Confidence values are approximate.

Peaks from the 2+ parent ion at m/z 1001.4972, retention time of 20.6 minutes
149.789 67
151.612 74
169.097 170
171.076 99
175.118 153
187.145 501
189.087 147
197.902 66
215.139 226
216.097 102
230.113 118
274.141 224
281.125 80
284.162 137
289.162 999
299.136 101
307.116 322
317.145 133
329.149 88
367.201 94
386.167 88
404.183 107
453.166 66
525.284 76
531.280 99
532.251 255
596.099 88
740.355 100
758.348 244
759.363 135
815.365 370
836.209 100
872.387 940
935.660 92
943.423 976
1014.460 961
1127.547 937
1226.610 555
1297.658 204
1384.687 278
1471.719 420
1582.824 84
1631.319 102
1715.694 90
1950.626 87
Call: TLSTQSSAVLAAGGPEQDGGR, confident, 99%
Calculated mass: 2000.9763 Da
Precursor error: +1.8 ppm
Cleavages seen: 15 of 20
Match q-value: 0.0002
From protein: histidine kinase (NITMOv2_0569, A0A0K2G7U8)
Order not shown by the fragments: T1-L2, S3-Q5, P15-E16
Fragment annotation: [(175.118, "y1"), (289.162, "y3"), (404.183, "y4"), (532.251, "y5"), (758.348, "y7"), (815.365, "y8"), (872.387, "y9"), (943.423, "y10"), (1014.460, "y11"), (1127.547, "y12"), (1226.610, "y13"), (1297.658, "y14"), (1384.687, "y15"), (1471.719, "y16"), (215.139, "b2"), (531.280, "b5"), (284.162, "b3-H2O"), (759.363, "b8-NH3"), (187.145, "a2"), (171.076, "int ST-H2O"), (189.087, "int ST"), (216.097, "int QS"), (230.113, "int TQ"), (299.136, "int STQ-H2O"), (317.145, "int STQ")]

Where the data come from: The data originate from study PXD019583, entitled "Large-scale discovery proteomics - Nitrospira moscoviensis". The sample material stems from Nitrospira moscoviensis. Experimental condition: strain: M-1; genome: NZ_CP011801.1; material: cells; medium: NOB mineral salts medium with nitrite; setting: membrane bioreactor, steady state; extract: membrane protein fraction (DDM solubilised). Digestion of the proteins employed trypsin. Measurements were performed with Q Exactive as the instrument.